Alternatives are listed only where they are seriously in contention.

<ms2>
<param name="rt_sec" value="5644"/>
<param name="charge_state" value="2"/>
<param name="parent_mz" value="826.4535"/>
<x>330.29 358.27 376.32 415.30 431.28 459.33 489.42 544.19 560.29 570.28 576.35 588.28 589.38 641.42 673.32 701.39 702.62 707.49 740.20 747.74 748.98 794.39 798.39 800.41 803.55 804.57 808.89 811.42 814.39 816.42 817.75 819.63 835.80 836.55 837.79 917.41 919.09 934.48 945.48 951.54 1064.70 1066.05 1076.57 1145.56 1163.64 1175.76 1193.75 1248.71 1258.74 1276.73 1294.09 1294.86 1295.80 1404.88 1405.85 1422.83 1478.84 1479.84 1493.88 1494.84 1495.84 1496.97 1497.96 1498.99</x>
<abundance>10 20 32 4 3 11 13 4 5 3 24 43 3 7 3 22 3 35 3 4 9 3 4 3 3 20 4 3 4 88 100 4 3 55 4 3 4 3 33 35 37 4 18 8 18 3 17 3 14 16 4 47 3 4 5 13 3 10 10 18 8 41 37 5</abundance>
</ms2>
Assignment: [+229.1629]-QTEIDEMSLK[+229.1629]
ID confidence: 99%
Mods: a TMT 6/10/11-plex tag on the N-terminus and a TMT 6/10/11-plex tag on K10; Formula: C65[13C]8H124N14[15N]2O24S; Calculated mass: 1650.8904 Da; Intensity explained: 74%; Protein: Nucleolar protein NOP52/RRP1 (PAPYR_3521, A0ABQ8UQA2); Residues: 44-53; Order not shown by the fragments: none
Fragment annotation: y1 at 376.32 | y2 at 489.42 | y3 at 576.35 | y4 at 707.49 | y5 at 836.55 | y6 at 951.54 | y7 at 1064.70 | y8 at 1193.75 | y9 at 1294.86 | b1 at 358.27 | b2 at 459.33 | b3 at 588.28 | b4 at 701.39 | b5 at 816.42 | b6 at 945.48 | b7 at 1076.57 | b8 at 1163.64 | b9 at 1276.73 | y6-17 at 934.48 | y8-18 at 1175.76 | b3-18 at 570.28 | b5-18 at 798.39 | b8-18 at 1145.56 | b9-18 at 1258.74 | a1 at 330.29 | a2 at 431.28 | a3 at 560.29 | a9 at 1248.71 | precursor-18^2 at 817.75 | b3 13C at 589.38 | y9 13C at 1295.80

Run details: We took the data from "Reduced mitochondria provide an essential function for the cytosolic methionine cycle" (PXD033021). The sample was obtained from Paratrimastix pyriformis. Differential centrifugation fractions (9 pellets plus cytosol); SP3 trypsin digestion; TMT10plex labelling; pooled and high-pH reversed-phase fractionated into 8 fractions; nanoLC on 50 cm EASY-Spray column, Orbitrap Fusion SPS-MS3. Recorded for this sample: material: cells; tmt channels: differential centrifugation subcellular fractions (LOPIT). For digestion, trypsin was used. Which instrument and fragmentation? Orbitrap Fusion and CID. MS2 resolution: low (0.5 m/z tolerance).